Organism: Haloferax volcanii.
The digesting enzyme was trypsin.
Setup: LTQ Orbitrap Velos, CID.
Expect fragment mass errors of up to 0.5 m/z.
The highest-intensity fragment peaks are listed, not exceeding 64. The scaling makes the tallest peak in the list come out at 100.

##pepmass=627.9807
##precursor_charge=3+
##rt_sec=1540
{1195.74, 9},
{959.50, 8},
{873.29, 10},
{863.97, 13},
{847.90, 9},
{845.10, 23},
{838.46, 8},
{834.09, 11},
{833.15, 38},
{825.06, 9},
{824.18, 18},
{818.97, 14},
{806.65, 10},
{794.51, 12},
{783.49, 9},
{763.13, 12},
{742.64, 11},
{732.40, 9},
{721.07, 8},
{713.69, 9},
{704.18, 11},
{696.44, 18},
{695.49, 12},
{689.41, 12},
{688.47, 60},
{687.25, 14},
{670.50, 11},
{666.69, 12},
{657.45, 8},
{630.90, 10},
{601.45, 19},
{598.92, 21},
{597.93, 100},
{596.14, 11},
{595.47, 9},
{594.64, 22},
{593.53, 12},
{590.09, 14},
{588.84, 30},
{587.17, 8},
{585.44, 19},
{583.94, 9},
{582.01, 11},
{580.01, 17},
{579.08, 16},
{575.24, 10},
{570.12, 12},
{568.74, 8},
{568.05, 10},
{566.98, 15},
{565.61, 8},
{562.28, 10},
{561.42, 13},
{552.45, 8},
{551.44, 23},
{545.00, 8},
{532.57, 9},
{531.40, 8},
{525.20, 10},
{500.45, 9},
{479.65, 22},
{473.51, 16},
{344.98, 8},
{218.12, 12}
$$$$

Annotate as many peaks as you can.
y2 +AK: 218.12
y5 +AKD: 532.57
y6 +Y: 695.49
y7 +V: 794.51
y11++: 597.93
y12++ +H: 666.69
y16++: 873.29
b5: 551.44
b6 +H: 688.47
b6++: 344.98
b9++ +PGD: 479.65
b10++ +M: 545.00
b11++ +V: 594.64
b15++: 833.15
b6-H2O: 670.50
b15-H2O++: 824.18
b5 13C: 552.45
b6 13C: 689.41

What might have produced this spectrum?
HGKLDHPGDMVYAKDAK, probability 0.99

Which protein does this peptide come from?
Zinc finger protein (JK351_07170, A0A8T5C085), residues 187 to 203 (shared; other genes: 1).